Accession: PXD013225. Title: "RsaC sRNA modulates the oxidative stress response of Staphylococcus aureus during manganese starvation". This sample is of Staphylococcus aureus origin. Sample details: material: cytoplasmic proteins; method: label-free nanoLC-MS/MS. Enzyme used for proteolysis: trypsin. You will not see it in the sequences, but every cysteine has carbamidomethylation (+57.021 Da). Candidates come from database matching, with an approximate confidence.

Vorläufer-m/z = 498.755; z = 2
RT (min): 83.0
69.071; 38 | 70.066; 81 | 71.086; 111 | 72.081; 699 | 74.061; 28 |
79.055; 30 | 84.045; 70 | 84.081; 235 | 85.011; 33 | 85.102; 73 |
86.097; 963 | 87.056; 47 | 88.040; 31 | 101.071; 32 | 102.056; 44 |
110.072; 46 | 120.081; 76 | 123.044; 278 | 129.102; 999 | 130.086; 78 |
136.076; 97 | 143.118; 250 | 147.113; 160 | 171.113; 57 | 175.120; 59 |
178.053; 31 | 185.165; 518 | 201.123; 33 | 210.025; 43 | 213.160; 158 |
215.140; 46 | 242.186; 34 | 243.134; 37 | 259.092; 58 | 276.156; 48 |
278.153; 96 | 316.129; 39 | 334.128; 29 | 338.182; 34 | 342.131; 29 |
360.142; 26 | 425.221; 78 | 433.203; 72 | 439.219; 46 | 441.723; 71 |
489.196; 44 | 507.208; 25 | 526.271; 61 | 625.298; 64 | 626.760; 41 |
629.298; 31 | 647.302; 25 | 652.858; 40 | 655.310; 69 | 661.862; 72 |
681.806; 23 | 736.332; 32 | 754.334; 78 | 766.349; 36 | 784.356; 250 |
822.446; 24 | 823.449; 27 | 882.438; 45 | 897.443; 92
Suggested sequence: VLEETFMK, very high, 99%
Modified residues: none
Formula: C45H73N9O14S
Monoisotopic mass: 995.4998 Da
Backbone bonds with an ion: 7 of 7
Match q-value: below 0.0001
Order not fixed by the main ion series: none
Peak identities: 129.102 -> y1-H2O | 86.097 -> Imm-L/I | 72.081 -> Imm-V | 185.165 -> a2 | 784.356 -> y6 | 84.081 -> Imm-K-NH3 | 147.113 -> y1 | 213.160 -> b2 | 278.153 -> y2 | 897.443 -> y7 | 130.086 -> y1-NH3 | 425.221 -> y3 | 120.081 -> Imm-F | 84.045 -> Imm-E-H2O | 655.310 -> y5 | 526.271 -> y4 | 259.092 -> internal EE | 215.140 -> internal LE-CO | 102.056 -> Imm-E | 243.134 -> internal LE | 766.349 -> y6-H2O | 342.131 -> internal EET-H2O | 74.061 -> Imm-T | 360.142 -> internal EET | 507.208 -> internal EETF